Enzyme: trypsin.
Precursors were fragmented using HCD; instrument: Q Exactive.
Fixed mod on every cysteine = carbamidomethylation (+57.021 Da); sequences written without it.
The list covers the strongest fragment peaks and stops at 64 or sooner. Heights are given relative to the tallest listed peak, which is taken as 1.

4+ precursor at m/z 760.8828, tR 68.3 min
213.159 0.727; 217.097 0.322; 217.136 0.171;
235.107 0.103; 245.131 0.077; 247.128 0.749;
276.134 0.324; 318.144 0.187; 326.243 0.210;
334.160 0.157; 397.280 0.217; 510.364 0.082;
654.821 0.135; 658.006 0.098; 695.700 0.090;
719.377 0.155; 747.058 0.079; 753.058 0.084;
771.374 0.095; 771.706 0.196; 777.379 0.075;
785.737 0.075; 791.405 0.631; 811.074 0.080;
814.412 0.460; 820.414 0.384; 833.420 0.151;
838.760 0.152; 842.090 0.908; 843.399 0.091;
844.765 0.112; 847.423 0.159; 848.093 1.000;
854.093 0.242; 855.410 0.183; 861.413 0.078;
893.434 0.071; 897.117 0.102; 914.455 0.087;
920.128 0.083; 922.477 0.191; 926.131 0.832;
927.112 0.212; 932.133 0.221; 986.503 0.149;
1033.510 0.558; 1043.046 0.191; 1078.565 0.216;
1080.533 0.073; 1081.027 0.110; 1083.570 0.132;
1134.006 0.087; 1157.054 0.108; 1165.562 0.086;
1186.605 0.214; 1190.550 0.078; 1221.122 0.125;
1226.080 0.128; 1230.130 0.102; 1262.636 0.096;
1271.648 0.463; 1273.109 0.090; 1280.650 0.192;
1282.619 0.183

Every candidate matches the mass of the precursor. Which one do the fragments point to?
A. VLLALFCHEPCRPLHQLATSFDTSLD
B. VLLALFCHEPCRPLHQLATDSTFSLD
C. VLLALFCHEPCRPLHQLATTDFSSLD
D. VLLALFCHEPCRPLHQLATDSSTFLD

Option B.

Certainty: 99%
Fragment annotation: b2 (213.159), int(FS-18) (217.097), int(FS) (235.107), y2 (247.128), b3 (326.243), y3 (334.160), b4 (397.280), b5 (510.364), b16(3+) (658.006), b17(3+) (695.700), b18(3+) (719.377), b19(3+) (753.058), b20(3+) (791.405), b21(3+) (820.414), b22(3+) (854.093), b15(2+) (922.477), b24(3+) (932.133), b16(2+) (986.503), b17(2+) (1043.046), b18(2+) (1078.565), b9 (1083.570), b20(2+) (1186.605), b21-18(2+) (1221.122), b21(2+) (1230.130), b22-18(2+) (1271.648), b22(2+) (1280.650)